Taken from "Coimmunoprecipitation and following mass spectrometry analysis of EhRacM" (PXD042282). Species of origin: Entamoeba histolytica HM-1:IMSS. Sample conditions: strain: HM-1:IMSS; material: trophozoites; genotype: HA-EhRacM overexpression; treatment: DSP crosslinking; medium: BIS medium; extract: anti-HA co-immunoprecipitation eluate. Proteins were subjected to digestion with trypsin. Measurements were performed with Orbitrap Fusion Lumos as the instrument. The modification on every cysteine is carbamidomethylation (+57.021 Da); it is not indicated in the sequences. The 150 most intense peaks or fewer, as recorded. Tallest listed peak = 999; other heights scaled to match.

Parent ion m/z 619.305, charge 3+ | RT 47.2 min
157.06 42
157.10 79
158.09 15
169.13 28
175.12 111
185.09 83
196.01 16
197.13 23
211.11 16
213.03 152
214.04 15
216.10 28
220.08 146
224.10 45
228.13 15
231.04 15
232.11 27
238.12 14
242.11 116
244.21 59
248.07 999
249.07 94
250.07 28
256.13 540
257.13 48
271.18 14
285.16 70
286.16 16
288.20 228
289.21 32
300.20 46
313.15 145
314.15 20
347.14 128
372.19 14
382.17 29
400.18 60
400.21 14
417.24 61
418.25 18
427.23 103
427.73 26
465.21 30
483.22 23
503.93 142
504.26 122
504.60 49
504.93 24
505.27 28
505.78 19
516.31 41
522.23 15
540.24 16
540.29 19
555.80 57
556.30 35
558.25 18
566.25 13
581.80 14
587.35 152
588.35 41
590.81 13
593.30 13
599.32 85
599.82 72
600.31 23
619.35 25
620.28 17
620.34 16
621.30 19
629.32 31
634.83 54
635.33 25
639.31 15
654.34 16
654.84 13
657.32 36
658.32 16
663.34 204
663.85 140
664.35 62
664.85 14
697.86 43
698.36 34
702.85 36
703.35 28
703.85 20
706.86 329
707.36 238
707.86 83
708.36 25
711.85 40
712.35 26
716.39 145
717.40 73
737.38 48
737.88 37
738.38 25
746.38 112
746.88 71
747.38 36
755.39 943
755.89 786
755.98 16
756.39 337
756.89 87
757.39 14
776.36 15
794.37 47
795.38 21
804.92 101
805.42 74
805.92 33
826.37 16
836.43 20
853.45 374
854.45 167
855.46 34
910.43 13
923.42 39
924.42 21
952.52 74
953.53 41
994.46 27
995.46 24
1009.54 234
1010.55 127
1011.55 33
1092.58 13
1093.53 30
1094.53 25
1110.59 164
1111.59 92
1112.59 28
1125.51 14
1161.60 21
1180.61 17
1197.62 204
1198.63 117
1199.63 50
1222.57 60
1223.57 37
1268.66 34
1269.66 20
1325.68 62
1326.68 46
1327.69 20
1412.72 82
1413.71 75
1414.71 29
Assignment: SCVPSGASTGVHEAVELR
How sure: confident, 99%
Also possible: -
Matched intensity: 81%; Cleavages seen: 16 of 17; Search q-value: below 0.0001; From protein: Enolase 1 (ENO, P51555); Position in protein: 33-50; Taxon: Entamoeba histolytica; Residues whose order the peaks leave open: S1-C2
Labelled peaks: 157.10 internal GV, 158.09 y1-NH3, 169.13 internal VP-CO, 175.12 y1, 185.09 internal PS, 197.13 internal VP, 216.10 internal SGA, 220.08 a2, 224.10 internal PSG-H2O, 242.11 internal PSG, 248.07 b2, 249.07 b2 13C, 271.18 y2-NH3, 288.20 y2, 289.21 y2 13C, 313.15 internal PSGA, 314.15 internal PSGA 13C, 347.14 b3, 400.18 internal PSGAS, 417.24 y3, 418.25 y3 13C, 427.23 y7 2+, 427.73 y7 2+ 13C, 503.93 y15 3+, 504.26 y15 3+ 13C, 504.60 y15 3+ 13C2, 504.93 y15 3+ 13C3, 505.27 y9 2+, 505.78 y9 2+ 13C, 516.31 y4, 555.80 y10 2+, 556.30 y10 2+ 13C, 587.35 y5, 588.35 y5 13C, 599.32 y11 2+, 599.82 y11 2+ 13C, 600.31 y11 2+ 13C2, 634.83 y12 2+, 635.33 y12 2+ 13C, 654.34 y13-H2O 2+, 654.84 y13-H2O 2+ 13C, 663.34 y13 2+, 663.85 y13 2+ 13C, 664.35 y13 2+ 13C2, 664.85 y13 2+ 13C3, 697.86 y14-H2O 2+, 698.36 y14-H2O 2+ 13C, 706.86 y14 2+, 707.36 y14 2+ 13C, 707.86 y14 2+ 13C2, 708.36 y14 2+ 13C3, 716.39 y6, 717.40 y6 13C, 746.38 y15-H2O 2+, 746.88 y15-H2O 2+ 13C, 747.38 y15-H2O 2+ 13C2, 755.39 y15 2+, 755.89 y15 2+ 13C, 756.39 y15 2+ 13C2, 756.89 y15 2+ 13C3, 804.92 y16 2+, 805.42 y16 2+ 13C, 805.92 y16 2+ 13C2, 836.43 y7-NH3, 853.45 y7, 854.45 y7 13C, 855.46 y7 13C2, 952.52 y8, 953.53 y8 13C, 1009.54 y9, 1010.55 y9 13C, 1011.55 y9 13C2, 1092.58 y10-H2O, 1110.59 y10, 1111.59 y10 13C, 1112.59 y10 13C2, 1197.62 y11, 1198.63 y11 13C, 1199.63 y11 13C2, 1268.66 y12, 1269.66 y12 13C, 1325.68 y13, 1326.68 y13 13C, 1327.69 y13 13C2, 1412.72 y14, 1413.71 y14 13C, 1414.71 y14 13C2